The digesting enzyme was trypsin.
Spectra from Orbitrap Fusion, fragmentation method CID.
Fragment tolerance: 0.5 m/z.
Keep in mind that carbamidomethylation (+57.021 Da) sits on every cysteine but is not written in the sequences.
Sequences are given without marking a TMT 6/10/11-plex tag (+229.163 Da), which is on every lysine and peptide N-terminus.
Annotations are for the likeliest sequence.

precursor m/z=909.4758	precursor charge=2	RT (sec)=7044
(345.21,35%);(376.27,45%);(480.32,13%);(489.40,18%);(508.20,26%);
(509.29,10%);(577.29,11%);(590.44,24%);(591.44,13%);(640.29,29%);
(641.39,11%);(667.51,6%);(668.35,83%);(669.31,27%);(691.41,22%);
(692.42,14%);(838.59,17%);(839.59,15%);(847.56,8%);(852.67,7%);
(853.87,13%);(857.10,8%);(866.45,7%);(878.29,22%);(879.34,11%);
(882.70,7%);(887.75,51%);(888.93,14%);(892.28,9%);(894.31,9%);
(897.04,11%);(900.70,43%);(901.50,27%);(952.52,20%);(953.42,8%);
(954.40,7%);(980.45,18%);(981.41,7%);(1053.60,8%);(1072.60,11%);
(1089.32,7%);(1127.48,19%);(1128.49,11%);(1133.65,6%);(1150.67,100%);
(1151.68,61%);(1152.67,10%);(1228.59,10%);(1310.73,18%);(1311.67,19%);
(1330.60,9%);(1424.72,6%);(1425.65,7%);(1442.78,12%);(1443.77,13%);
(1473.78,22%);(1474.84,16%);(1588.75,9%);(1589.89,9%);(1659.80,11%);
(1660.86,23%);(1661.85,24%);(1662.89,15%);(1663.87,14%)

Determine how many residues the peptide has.
Peptide length = 11 residues.

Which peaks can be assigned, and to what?
b1 (345.21), y1 (376.27), a2 (480.32), y2 (489.40), b2 (508.20), b2 M+1 (509.29), y3 (590.44), y3 M+1 (591.44), a3 (640.29), b3 (668.35), b3 M+1 (669.31), y4 (691.41), y5 (838.59), b5 (866.45), parent-H2O^2+ (900.70), y6 (952.52), y6 M+1 (953.42), b6 (980.45), b6 M+1 (981.41), y7 (1053.60), b7 (1127.48), b7 M+1 (1128.49), y8-NH3 (1133.65), y8 (1150.67), y8 M+1 (1151.68), b8 (1228.59), y9 (1310.73), b9-H2O (1311.67), b10-H2O (1424.72), b10-NH3 (1425.65), b10 (1442.78), b10 M+1 (1443.77), y10 (1473.78), y10 M+1 (1474.84)

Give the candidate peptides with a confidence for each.
DYCPTNFTTLK - very strong, 99%

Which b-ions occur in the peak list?
b1, b2, b3, b5, b6, b7, b8 and b10.